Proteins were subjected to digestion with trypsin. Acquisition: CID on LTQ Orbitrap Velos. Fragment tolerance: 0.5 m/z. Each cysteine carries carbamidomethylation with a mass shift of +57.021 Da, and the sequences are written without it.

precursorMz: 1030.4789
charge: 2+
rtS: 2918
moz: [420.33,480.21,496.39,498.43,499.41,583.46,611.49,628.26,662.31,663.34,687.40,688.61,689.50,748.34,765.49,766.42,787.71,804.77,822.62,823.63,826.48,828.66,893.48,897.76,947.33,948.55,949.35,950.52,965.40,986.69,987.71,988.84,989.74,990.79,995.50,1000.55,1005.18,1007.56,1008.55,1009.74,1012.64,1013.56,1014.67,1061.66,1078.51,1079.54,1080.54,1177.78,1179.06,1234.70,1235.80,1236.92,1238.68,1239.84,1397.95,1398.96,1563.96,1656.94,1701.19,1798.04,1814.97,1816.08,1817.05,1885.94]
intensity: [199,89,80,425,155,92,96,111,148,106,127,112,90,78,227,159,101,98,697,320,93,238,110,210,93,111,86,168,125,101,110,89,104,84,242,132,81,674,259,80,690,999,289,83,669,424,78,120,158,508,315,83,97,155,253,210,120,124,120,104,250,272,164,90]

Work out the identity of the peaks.
498.43,y4
765.49,y7 +PAV
822.62,y8 +G
950.52,y9 +Q
1007.56,y10 +G
1078.51,y11 +A
1177.78,y12 +V
1234.70,y13 +G
1397.95,y14 +Y
828.66,y17++ +GSN
826.48,b7
1238.68,b12
1814.97,b18
1885.94,b19 +A
748.34,y7-NH3
1061.66,y11-NH3
965.40,b9-NH3
499.41,y4 13C
823.63,y8 13C
1008.55,y10 13C
1079.54,y11 13C
1235.80,y13 13C
1398.96,y14 13C
1816.08,b18 13C

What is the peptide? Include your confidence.
FQEGSNYGVAGQGPAVHDAR
How sure: 0.99
Could also be: none

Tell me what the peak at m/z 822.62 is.
m/z: 822.62 | Ion: y8 | Description: the last 8 residues (GPAVHDAR), charge 1+

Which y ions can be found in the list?
y4, y7, y8, y9, y10, y11, y12, y13, y14 and y17.

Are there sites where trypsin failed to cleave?
Count: 0.